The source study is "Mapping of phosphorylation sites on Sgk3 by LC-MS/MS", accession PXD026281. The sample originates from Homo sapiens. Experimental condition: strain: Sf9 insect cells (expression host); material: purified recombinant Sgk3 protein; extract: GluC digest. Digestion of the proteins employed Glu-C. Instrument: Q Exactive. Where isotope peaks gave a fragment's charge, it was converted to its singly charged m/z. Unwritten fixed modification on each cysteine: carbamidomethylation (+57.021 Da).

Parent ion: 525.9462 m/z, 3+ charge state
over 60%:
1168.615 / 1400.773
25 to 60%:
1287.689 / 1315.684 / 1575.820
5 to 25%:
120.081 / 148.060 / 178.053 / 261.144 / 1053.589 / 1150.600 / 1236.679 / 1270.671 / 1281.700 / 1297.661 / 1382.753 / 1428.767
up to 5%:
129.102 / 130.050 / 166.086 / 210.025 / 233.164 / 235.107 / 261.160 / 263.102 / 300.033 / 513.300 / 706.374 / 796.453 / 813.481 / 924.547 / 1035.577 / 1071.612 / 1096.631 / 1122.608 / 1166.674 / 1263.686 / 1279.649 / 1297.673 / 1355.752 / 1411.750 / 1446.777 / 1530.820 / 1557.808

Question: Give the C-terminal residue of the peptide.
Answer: Glutamate, written E.

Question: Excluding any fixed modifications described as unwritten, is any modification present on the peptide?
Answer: No, there is none to report.

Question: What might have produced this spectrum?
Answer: RQNRLGAKEDFLE [0.99]

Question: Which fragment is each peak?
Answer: y1 148.06, y2 261.14, b7 796.45, b8 924.55, b9 1053.59, b10 1168.62, b11 1315.68, b12 1428.77, y1-H2O 130.05, b9-H2O 1035.58, b10-H2O 1150.60, b11-H2O 1297.67, b12-NH3 1411.75, b12-NH3++ 706.37, a11 1287.69, a12 1400.77, precursor 1575.82, int FL-CO 233.16, int DF-CO 235.11, int FL 261.16, int DF 263.10, immonium F 120.08

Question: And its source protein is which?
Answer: Serine/threonine-protein kinase Sgk3 (SGK3, Q96BR1), residues 400 to 412.

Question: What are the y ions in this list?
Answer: y1 and y2.

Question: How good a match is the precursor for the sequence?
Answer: The calculated m/z equals 525.9461; accordingly, the error equals +0.2 ppm.

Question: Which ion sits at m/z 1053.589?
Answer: The identity of the m/z 1053.589 peak is b9: the first 9 residues (RQNRLGAKE), charge 1+.